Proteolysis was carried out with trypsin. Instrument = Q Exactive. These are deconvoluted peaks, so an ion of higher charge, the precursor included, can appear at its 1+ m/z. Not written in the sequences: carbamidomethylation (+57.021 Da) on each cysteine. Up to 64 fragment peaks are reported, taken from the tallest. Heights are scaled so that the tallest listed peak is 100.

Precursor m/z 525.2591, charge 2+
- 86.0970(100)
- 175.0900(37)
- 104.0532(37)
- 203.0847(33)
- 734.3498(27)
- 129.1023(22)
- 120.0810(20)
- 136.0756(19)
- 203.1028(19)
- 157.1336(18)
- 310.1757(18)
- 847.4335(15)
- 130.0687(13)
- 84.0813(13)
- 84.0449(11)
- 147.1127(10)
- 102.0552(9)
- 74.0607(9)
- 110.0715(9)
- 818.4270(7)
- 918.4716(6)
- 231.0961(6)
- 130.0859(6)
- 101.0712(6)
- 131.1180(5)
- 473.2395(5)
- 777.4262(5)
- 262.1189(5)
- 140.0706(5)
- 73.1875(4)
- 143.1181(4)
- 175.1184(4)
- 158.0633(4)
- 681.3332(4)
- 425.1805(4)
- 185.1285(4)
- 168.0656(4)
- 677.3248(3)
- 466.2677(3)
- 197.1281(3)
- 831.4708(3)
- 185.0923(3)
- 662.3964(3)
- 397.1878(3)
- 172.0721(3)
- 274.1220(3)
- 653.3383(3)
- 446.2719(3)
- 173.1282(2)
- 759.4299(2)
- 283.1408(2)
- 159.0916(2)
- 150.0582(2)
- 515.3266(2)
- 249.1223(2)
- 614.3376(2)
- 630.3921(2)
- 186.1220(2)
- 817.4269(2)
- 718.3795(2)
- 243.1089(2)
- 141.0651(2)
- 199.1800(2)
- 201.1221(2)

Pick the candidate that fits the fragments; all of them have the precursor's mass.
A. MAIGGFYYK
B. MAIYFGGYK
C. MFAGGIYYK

The peptide is MAIGGFYYK (A). Matched b and y ions per candidate: 8 for A, 6 for B and 4 for C.

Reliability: 99%
Matched peaks: K-NH3 immonium at 84.08; L/I immonium at 86.10; M immonium at 104.05; F immonium at 120.08; y(1)-H2O at 129.10; y(1)-NH3 at 130.09; Y immonium at 136.08; y(1) at 147.11; internal AI-CO at 157.13; a(2) at 175.09; internal AI at 185.13; b(2) at 203.08; internal GGF at 262.12; y(2) at 310.18; internal GGFY at 425.18; y(3) at 473.24; y(5) at 677.32; y(6) at 734.35; y(7) at 847.43; y(8) at 918.47